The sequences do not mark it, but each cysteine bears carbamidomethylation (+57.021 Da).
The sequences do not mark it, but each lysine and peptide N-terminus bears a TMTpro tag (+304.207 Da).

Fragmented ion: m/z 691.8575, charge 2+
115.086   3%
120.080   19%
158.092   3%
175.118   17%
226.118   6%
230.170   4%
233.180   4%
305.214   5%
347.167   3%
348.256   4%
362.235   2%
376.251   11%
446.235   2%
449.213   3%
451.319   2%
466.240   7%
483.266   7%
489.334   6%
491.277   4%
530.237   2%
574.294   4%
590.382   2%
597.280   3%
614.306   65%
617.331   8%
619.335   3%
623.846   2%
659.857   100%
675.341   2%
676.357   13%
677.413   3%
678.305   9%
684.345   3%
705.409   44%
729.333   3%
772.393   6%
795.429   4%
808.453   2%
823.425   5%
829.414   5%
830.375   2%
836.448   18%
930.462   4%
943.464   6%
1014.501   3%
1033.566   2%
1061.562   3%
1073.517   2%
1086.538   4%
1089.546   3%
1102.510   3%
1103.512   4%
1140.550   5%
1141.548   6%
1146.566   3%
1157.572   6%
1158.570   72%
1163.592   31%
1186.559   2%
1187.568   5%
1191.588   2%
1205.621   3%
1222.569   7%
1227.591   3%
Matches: {"ALTDMPQM[Oxidation]R": "almost certain"}
PTMs: oxidation on M8
Monoisotopic mass: 1381.7018 Da
Precursor error: -1.0 ppm
Intensity explained: 53%
Backbone bonds with an ion: 7 of 8
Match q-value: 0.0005
Ion assignments: y1-NH3 = 158.092, y1 = 175.118, whole tag = 305.214, a1 = 348.256, b1 = 376.251, y4-CH4SO = 483.266, b2 = 489.334, y4-NH3 = 530.237, b3 = 590.382, y5-CH4SO = 614.306, precursor-CH4SO 2+ = 659.857, a4 = 677.413, y5 = 678.305, b4 = 705.409, y6-CH4SO = 729.333, a5 = 808.453, y7-CH4SO = 830.375, b5 = 836.448, y8-CH4SO = 943.464, a7 = 1033.566, b7 = 1061.562

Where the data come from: The analysed material came from Homo sapiens. The enzyme used for digestion was trypsin. Acquisition: HCD on Orbitrap Exploris 480.